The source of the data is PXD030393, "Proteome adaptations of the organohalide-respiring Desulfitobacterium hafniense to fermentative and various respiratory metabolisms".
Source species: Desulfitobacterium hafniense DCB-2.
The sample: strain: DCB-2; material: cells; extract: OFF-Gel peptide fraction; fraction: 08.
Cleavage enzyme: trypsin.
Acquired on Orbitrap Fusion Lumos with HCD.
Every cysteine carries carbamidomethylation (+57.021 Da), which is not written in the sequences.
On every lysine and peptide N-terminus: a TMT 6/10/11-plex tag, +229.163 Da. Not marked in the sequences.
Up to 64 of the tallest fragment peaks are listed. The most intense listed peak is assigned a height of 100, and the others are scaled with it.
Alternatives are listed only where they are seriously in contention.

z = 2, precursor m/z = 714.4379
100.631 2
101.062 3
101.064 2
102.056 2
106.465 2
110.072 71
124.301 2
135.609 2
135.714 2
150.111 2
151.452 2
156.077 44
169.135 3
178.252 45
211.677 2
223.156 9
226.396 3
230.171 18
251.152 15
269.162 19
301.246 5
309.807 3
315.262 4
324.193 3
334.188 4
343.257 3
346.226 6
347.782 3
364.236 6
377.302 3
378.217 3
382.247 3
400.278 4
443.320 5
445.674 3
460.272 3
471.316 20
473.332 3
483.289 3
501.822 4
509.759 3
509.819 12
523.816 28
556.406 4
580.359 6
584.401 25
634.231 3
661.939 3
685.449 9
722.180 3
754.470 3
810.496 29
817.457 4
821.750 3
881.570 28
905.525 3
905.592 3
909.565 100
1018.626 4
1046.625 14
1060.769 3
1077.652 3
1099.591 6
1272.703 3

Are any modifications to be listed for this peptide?
No, there is none to report.

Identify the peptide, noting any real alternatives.
1) IGALEPVHLLH - high

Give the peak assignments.
909.565 b7, 110.072 H immonium, 156.077 y1, 810.496 b6, 523.816 b8 2+, 881.570 a7, 584.401 b4, 471.316 b3, 269.162 y2, 230.171 tag ion, 251.152 y2-H2O, 1046.625 b8, 364.236 y3-H2O, 580.359 b9 2+, 443.320 a3, 315.262 a1, 556.406 a4, 400.278 b2, 1018.626 a8, 334.188 PVH internal, 343.257 b1, 382.247 y3, 102.056 E immonium

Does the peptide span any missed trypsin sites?
No missed sites.

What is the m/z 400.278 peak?
The peak at m/z 400.278 is assigned to b2, which represents the first 2 residues (IG), charge 1+.

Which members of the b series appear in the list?
b1, b2, b3, b4, b6, b7, b8 and b9.